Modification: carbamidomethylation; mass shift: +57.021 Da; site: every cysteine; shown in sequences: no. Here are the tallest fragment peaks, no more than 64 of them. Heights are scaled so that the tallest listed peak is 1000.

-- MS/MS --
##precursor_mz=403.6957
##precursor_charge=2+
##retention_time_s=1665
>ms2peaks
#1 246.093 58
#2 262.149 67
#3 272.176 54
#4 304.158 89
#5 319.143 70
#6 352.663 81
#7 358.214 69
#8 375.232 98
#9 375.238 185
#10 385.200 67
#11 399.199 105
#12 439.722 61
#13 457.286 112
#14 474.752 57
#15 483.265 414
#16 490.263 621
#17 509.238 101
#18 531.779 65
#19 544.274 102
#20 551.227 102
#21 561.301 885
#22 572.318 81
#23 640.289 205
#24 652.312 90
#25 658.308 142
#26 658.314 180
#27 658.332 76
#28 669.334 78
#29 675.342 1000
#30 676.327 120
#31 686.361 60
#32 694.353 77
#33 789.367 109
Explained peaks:
b2: 246.093
y2: 262.149
y3-NH3: 358.214
y3: 375.238
y4: 490.263
y5-NH3: 544.274
y5: 561.301
y6-NH3: 658.314
y6: 675.342
Proposed peptides:
1. MNADISR - 99%

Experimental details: Protein digestion was performed with trypsin. Mass spectrometer: timsTOF HT.